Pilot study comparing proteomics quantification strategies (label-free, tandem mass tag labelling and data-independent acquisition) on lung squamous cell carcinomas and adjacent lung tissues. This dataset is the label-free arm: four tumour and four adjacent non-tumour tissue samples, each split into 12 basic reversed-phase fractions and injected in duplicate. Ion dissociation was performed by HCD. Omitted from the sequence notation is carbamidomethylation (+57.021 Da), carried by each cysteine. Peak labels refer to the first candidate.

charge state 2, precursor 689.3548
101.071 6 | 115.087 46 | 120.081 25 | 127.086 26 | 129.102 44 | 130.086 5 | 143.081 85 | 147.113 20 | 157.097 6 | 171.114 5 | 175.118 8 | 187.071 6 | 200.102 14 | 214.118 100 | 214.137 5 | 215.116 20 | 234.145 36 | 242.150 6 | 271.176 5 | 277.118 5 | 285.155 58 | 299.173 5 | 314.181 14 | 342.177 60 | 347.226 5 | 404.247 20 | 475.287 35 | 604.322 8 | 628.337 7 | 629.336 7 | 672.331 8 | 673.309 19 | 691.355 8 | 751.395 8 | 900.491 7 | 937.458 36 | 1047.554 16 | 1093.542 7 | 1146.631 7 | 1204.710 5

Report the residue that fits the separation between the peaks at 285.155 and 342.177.
A gap of 57.022 fits glycine (G), residue mass 57.021.

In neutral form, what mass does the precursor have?
1376.695 Da = 2 × (m/z − 1.00728).

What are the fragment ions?
a1 at 115.087, imm(F) at 120.081, y1-H2O at 129.102, y1-NH3 at 130.086, b1 at 143.081, y1 at 147.113, internal-GV at 157.097, internal-GI at 171.114, internal-GE at 187.071, internal-AAG at 200.102, b2 at 214.118, y2 at 234.145, internal-AGI at 242.150, internal-EF at 277.118, b3 at 285.155, internal-AAGV at 299.173, a4 at 314.181, b4 at 342.177, y3 at 347.226, y4 at 404.247, y5 at 475.287, y6 at 604.322, y7 at 751.395, y9 at 937.458, y11 at 1093.542

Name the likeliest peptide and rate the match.
[Carbamyl]-VAAGVGEFEAGISK
ID confidence: 99%
Could also be: none

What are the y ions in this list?
y1, y2, y3, y4, y5, y6, y7, y9 and y11.

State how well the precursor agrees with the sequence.
The deviation from the calculated m/z of 689.3541 is +1.1 ppm.

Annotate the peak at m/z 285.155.
Ion b3 is the peak at m/z 285.155: the first 3 residues (VAA), charge 1+.